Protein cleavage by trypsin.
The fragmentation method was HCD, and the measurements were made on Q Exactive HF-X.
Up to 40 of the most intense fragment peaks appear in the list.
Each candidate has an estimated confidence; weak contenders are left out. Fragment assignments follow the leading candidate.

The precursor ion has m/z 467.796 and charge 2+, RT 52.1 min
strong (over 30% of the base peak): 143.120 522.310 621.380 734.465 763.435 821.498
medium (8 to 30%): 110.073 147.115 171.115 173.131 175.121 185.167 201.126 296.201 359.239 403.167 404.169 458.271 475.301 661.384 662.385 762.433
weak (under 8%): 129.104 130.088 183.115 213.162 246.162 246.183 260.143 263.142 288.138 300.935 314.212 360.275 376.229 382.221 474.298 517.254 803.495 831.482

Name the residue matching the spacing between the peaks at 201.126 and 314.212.
The gap is 113.086, which matches leucine or isoleucine (L/I), residue mass 113.084.

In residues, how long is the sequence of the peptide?
It has 8 residues.

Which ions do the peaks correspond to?
m/z 173.131: a2
m/z 175.121: y1
m/z 183.115: b2-H2O
m/z 185.167: LV-CO internal
m/z 201.126: b2
m/z 213.162: LV internal
m/z 246.162: y2
m/z 263.142: VY internal
m/z 296.201: b3-H2O
m/z 314.212: b3
m/z 376.229: LVY internal
m/z 522.310: y4
m/z 621.380: y5
m/z 734.465: y6
m/z 803.495: y7-H2O
m/z 821.498: y7

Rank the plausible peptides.
LSLVYLAR - 0.99

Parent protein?
Peptide-binding protein (KII88_05090, A0AB35FZD4, Leuconostoc gelidum), residues 447 to 454; the same sequence is also encoded elsewhere (other genes: 1).